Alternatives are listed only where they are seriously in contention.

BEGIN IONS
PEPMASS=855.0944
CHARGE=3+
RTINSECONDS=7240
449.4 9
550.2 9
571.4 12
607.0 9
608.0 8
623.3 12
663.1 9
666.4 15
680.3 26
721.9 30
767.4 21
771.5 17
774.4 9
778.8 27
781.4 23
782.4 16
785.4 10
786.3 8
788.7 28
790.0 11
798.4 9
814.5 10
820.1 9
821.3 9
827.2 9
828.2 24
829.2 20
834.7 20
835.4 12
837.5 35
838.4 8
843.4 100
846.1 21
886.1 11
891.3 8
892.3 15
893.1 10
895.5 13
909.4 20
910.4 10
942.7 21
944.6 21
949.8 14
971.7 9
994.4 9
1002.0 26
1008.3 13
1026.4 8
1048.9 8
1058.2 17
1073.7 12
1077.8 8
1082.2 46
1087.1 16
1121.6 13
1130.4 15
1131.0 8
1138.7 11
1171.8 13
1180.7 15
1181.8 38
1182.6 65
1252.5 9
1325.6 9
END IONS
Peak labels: [(449.4, "y5"), (666.4, "y7 +GC(cam)"), (767.4, "y8 +T"), (895.5, "y9 +Q"), (994.4, "y10 +V"), (1138.7, "y21(2+)"), (607.0, "b10(2+)"), (785.4, "b13(2+) +IDE"), (949.8, "b16(2+) +VQT"), (1058.2, "b18(2+) +GC(cam)"), (1180.7, "b21(2+) +GST"), (1048.9, "b18-H2O(2+)"), (1077.8, "b19-H2O(2+)")]
Possible sequences:
#1 IC(pam)KENEVVLLIDEVQTGC(cam)GSTGK [leaning]

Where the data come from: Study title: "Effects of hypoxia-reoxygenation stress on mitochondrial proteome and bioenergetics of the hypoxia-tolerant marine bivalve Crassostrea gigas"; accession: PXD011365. The sample material stems from Magallana gigas. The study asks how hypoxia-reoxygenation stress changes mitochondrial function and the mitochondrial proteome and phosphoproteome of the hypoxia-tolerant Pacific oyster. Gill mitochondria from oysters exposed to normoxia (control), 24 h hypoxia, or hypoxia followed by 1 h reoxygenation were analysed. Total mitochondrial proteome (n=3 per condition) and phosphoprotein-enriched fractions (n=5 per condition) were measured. Sample conditions: material: gill mitochondria; extract: phosphoprotein-enriched mitochondrial proteins. The digesting enzyme was trypsin. How were the ions fragmented? By CID. Fragment m/z values are accurate only to about 0.5.